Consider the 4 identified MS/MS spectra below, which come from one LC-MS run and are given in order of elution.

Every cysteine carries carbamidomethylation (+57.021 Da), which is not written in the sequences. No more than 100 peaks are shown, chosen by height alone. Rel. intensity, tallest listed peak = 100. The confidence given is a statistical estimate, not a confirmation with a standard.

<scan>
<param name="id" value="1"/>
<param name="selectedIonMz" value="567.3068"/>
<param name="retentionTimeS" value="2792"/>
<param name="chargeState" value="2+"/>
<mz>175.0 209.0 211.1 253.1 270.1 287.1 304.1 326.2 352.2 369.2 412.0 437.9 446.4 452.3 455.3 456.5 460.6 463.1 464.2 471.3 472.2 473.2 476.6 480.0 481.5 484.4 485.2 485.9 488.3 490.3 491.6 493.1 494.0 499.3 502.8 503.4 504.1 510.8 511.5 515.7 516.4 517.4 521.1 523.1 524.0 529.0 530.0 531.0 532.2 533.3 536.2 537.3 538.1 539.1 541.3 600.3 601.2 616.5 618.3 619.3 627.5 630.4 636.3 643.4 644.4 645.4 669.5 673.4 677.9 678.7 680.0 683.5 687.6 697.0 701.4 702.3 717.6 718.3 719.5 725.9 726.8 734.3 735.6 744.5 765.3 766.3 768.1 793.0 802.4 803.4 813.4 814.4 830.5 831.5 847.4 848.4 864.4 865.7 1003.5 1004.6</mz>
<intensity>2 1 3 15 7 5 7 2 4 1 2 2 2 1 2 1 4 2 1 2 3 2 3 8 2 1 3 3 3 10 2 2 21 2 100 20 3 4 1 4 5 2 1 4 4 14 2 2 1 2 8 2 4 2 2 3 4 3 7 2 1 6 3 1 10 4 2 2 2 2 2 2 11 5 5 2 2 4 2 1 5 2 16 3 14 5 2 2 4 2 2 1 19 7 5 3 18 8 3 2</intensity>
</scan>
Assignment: IRVFQGERE (99%)
Elemental formula: C49H80N16O15
Theoretical neutral mass: 1132.5989 Da
Precursor mass error: +0.1 ppm
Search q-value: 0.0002
Peak identities:
b2-NH3: 253.1
b2: 270.1
y2-NH3: 287.1
y2: 304.1
b3-NH3: 352.2
y4-H2O: 472.2
a4: 488.3
y4: 490.3
b8++: 494.0
y8++: 510.8
b4: 516.4
y5-H2O: 600.3
y5-NH3: 601.2
y5: 618.3
y5 M+1: 619.3
b5: 644.4
b5 M+1: 645.4
b6: 701.4
b6 M+1: 702.3
y6: 765.3
y6 M+1: 766.3
b7-NH3: 813.4
b7: 830.5
b7 M+1: 831.5
y7-NH3: 847.4
y7: 864.4
y8-NH3: 1003.5
y8-NH3 M+1: 1004.6

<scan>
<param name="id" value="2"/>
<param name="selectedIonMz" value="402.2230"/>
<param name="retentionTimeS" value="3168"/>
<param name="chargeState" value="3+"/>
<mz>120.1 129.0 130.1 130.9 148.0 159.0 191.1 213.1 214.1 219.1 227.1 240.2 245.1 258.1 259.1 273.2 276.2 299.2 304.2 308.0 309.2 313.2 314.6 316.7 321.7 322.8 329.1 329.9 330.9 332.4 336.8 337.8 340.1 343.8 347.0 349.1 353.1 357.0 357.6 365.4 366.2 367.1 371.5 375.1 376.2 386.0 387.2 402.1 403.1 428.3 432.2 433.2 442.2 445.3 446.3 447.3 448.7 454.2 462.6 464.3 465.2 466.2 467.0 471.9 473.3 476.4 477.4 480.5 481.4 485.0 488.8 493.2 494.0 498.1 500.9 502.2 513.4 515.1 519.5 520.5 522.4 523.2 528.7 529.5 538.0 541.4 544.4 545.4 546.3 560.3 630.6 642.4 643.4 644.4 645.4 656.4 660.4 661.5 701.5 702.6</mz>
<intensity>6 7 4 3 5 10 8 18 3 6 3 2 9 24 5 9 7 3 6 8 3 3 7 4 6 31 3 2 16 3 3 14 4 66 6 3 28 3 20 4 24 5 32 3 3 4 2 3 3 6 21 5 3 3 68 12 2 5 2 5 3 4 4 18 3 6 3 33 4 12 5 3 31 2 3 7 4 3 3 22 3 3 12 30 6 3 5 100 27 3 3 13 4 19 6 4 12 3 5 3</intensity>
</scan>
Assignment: FAKEPSVGIKE (99%)
Elemental formula: C55H89N13O17
Theoretical neutral mass: 1203.6499 Da
Precursor mass error: -2.3 ppm
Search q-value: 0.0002
Peak identities:
a2: 191.1
b2: 219.1
y2-H2O: 258.1
y5++: 273.2
y2: 276.2
b6++: 330.9
y4: 446.3
y4 M+1: 447.3
b4: 476.4
b4 M+1: 477.4
y9-H2O++: 485.0
y9++: 494.0
b10-H2O++ or y10-H2O++: 520.5
y10++ or b10++: 529.5
y5: 545.4
y5 M+1: 546.3
b6-H2O: 642.4
b6-H2O M+1: 643.4
b6: 660.4
b6 M+1: 661.5

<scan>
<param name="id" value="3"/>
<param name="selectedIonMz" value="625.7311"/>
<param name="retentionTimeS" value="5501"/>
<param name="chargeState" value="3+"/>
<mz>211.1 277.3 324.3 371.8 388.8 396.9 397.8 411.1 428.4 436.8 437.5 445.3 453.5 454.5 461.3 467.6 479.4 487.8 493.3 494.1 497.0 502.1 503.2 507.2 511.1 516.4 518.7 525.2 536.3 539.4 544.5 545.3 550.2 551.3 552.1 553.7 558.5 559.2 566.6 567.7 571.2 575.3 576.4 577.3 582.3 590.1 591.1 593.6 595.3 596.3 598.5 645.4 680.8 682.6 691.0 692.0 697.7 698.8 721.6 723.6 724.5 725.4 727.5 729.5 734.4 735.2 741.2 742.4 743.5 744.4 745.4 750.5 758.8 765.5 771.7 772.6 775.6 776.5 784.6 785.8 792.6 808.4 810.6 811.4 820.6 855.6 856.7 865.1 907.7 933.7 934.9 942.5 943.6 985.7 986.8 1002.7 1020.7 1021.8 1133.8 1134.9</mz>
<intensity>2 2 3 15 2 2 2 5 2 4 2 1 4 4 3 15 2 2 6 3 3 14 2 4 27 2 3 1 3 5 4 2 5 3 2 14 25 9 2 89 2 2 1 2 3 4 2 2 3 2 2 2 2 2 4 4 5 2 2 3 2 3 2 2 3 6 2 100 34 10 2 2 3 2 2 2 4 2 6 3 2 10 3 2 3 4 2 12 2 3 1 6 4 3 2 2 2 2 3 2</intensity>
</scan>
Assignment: LKRVLPIISIPERVLE (99%)
Elemental formula: C87H155N23O22
Theoretical neutral mass: 1874.1717 Da
Precursor mass error: -0.1 ppm
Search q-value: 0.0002
Peak identities:
y6++: 371.8
b8++: 467.6
b4-H2O: 479.4
b9-H2O++: 502.1
b9++: 511.1
b10-H2O++: 558.5
b10++: 567.7
y6: 742.4
y6 M+1: 743.5
b14++ or y14-H2O++: 808.4
b7: 820.6
b8: 933.7
b8 M+1: 934.9
y8: 942.5
y8 M+1: 943.6
b9: 1020.7
b10: 1133.8
b10 M+1: 1134.9

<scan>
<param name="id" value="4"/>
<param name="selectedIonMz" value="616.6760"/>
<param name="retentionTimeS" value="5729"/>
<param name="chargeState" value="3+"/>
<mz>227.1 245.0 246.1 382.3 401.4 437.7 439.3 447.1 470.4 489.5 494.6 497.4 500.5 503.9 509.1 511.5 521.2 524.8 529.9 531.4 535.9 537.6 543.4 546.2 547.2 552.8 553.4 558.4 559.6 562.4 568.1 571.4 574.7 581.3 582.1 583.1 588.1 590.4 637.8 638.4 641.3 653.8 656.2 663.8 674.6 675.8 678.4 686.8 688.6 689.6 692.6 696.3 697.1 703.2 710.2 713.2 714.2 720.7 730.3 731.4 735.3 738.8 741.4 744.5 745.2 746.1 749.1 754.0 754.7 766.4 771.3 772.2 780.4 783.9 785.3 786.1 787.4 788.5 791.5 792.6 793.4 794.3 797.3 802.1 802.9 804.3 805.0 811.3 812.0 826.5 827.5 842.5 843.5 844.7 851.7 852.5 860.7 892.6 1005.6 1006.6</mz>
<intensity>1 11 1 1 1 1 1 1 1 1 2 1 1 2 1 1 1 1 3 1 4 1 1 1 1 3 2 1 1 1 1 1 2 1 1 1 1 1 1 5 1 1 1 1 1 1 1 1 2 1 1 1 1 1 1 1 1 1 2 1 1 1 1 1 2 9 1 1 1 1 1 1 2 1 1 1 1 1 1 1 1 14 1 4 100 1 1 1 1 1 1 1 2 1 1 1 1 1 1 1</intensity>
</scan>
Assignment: LLNRFFTLLRTNNPE (99%)
Elemental formula: C84H134N24O23
Theoretical neutral mass: 1847.0054 Da
Precursor mass error: +0.4 ppm
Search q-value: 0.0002
Peak identities:
y2: 245.0
y6: 730.3
y6 M+1: 731.4
b13-NH3++: 794.3
b13++: 802.9
y7: 843.5

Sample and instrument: Sample species: Schizosaccharomyces pombe OY26. Experimental condition: strain: oy26; material: whole cell lysate; extract: in-gel digest with GluC. Enzyme used for proteolysis: Glu-C. Spectra were acquired by CID fragmentation; the instrument was LTQ Orbitrap Elite. Fragment tolerance: 0.5 m/z.